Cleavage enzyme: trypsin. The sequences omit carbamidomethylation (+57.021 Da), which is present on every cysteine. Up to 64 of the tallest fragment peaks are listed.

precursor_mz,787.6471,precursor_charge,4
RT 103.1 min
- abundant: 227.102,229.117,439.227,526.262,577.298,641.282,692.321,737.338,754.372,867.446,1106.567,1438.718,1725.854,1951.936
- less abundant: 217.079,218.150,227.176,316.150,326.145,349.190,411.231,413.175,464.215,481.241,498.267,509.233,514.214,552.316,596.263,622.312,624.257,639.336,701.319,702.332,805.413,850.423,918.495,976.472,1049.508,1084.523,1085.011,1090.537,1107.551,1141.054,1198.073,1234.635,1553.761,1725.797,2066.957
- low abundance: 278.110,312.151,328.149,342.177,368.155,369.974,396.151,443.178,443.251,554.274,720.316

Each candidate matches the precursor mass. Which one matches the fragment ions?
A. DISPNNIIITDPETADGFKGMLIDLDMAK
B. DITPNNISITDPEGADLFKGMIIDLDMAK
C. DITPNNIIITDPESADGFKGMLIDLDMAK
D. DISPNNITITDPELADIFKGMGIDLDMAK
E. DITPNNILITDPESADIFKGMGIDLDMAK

A: DISPNNIIITDPETADGFKGMLIDLDMAK. Matched b and y fragment ions: 22 for A, 11 for B, 12 for C, 13 for D and 9 for E.

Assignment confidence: 99%
Annotated peaks: y18 = 1951.936 | b7 = 754.372 | b2 = 229.117 | y10 = 1106.567 | y6 = 692.321 | y13 = 1438.718 | b8 = 867.446 | int(PNNI) = 439.227 | y5 = 577.298 | b6 = 641.282 | y16 = 1725.854 | int(PE) = 227.102 | b7-NH3 = 737.338 | y3 = 349.190 | y19 = 2066.957 | y8 = 918.495 | int(SPNN) = 413.175 | int(PNN) = 326.145 | y11 = 1234.635 | y2 = 218.150 | y14 = 1553.761 | y7 = 805.413 | int(PETAD) = 514.214 | y4 = 464.215 | b3 = 316.150 | y18(2+) = 976.472 | y21(2+) = 1141.054 | b8-NH3 = 850.423 | int(TD) = 217.079 | y20(2+) = 1084.523 | b5-H2O = 509.233 | int(II) = 227.176 | b6-NH3 = 624.257 | int(TDPE) = 443.178 | int(IITD) = 443.251 | int(PET) = 328.149 | int(NNI) = 342.177